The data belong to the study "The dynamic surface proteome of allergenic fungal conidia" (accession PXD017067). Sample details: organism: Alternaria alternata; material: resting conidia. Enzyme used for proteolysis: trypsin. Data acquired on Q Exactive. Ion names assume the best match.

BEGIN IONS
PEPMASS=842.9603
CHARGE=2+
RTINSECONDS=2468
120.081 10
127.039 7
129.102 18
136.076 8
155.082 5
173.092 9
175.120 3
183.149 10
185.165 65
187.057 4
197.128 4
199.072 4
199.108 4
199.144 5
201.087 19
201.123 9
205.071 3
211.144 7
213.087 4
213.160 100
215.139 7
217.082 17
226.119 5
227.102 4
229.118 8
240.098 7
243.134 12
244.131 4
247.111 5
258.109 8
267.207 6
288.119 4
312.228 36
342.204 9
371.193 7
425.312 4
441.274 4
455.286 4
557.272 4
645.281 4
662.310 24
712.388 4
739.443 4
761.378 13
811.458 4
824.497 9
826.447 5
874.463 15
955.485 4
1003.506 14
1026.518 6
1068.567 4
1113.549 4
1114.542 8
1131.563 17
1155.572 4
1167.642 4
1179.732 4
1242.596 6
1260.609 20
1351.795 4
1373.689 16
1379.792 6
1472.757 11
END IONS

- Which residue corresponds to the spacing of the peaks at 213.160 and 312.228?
  Observed difference: 99.068. Matching residue: valine (V). Residue mass: 99.068.

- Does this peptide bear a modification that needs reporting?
  Nope.

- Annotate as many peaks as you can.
  662.310	y6+
761.378	y7+
874.463	y8+
1003.506	y9+
1131.563	y10+
1260.609	y11+
1373.689	y12+
1472.757	y13+
213.160	b2+
312.228	b3+
425.312	b4+
811.458	b7+
1379.792	b12+
217.082	y2-H2O+
288.119	y3-H2O+
645.281	y6-NH3+
1113.549	y10-H2O+
1114.542	y10-NH3+
1242.596	y11-H2O+
185.165	a2+
1351.795	a12+
173.092	AE-CO internal
199.144	VV internal
201.087	AE internal
215.139	LE-CO internal
240.098	EQ-H2O internal
243.134	LE internal
258.109	EQ internal
342.204	VLE internal
371.193	LEQ internal
441.274	VVLE internal

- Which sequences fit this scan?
  IVVLEQELVRAEAES (0.99)

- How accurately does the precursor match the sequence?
  Theoretical m/z = 842.9594, thus error = +1.0 ppm.

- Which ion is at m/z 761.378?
  Peak m/z 761.378 -> y7+: the last 7 residues (VRAEAES), charge 1+.

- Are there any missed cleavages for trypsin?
  1 missed, following R10.